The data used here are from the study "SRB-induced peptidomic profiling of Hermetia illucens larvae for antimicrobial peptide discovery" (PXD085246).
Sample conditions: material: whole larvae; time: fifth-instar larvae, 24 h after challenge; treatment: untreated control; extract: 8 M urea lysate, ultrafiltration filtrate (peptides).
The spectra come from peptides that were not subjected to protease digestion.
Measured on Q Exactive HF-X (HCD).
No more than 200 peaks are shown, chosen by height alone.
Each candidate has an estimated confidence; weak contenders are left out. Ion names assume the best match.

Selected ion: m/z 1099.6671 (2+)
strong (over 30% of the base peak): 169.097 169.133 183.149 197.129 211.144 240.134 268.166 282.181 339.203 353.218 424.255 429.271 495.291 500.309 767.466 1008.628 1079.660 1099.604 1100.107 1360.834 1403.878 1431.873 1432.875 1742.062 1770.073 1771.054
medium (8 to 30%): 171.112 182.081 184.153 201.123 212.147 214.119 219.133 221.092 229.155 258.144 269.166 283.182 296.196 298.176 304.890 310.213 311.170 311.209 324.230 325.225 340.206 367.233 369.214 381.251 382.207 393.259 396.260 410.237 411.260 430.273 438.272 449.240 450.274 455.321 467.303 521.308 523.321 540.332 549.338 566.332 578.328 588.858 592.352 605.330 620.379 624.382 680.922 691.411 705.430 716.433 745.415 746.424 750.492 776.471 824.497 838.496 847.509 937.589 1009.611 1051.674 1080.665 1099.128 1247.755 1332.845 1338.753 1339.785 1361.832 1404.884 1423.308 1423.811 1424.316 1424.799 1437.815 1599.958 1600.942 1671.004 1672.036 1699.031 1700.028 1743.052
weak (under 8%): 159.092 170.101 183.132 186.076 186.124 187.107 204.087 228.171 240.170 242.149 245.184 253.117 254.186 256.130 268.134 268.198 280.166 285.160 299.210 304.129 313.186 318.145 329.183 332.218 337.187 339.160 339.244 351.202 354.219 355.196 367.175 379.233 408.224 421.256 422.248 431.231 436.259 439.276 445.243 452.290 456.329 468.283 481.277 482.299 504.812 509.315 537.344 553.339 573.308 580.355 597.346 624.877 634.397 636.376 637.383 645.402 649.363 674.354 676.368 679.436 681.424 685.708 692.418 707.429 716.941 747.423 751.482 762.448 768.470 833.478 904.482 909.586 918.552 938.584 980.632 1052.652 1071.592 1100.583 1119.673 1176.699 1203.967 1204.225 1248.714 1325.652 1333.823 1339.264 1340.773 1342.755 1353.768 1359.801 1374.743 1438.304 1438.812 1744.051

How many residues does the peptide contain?
Length: 23 residues.

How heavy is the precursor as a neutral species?
A neutral mass of 2197.320 Da follows from (m/z − 1.00728) × 2.

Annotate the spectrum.
219.133 (y2) | 332.218 (y3) | 429.271 (y4) | 500.309 (y5) | 767.466 (y8) | 838.496 (y9) | 1119.673 (y12) | 169.097 (b2) | 282.181 (b3) | 381.251 (b4) | 537.344 (b5) | 624.382 (b6) | 824.497 (b8) | 937.589 (b9) | 1008.628 (b10) | 1079.660 (b11) | 540.332 (b11^2) | 1176.699 (b12) | 588.858 (b12^2) | 1247.755 (b13) | 1360.834 (b14) | 680.922 (b14^2) | 1431.873 (b15) | 716.433 (b15^2) | 1599.958 (b17) | 1699.031 (b18) | 1770.073 (b19) | 201.123 (y2-H2O) | 411.260 (y4-H2O) | 482.299 (y5-H2O) | 580.355 (b12-NH3^2) | 707.429 (b15-H2O^2) | 254.186 (a3) | 909.586 (a9) | 980.632 (a10) | 1332.845 (a14) | 1403.878 (a15) | 1742.062 (a19) | 240.134 (internal AAP) | 242.149 (internal AVA) | 268.166 (internal PAV) | 280.166 (internal PLS-H2O) | 298.176 (internal PLS) | 310.213 (internal PIV) | 311.170 (internal AAPA) | 339.203 (internal APAV) | 353.218 (internal IAAP) | 369.214 (internal APLS) | 436.259 (internal PAVAP) | 450.274 (internal PALAP) | 521.308 (internal PALAPA) | 549.338 (internal PAVAPL) | 170.101 (b2 iso1) | 269.166 (internal PAV iso1) | 283.182 (b3 iso1) | 340.206 (internal APAV iso1) | 354.219 (internal IAAP iso1) | 430.273 (y4 iso1) | 681.424 (b14^2 iso1) | 768.470 (y8 iso1) | 938.584 (b9 iso1) | 1080.665 (b11 iso1) | 1361.832 (b14 iso1) | 1404.884 (a15 iso1) | 1432.875 (b15 iso1) | 1700.028 (b18 iso1) | 1743.052 (a19 iso1) | 1744.051 (a19 iso2)

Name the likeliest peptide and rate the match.
APIVRSSIIAAPALAPAVAPLSL
Certainty: firm

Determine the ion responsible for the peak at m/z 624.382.
m/z 624.382 is assigned as b6, that is, the first 6 residues (APIVRS), charge 1+.

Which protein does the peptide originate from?
Uncharacterized protein (HERILL_LOCUS3995, A0A7R8UHV9), residues 51 to 73 (shared; other genes: 1).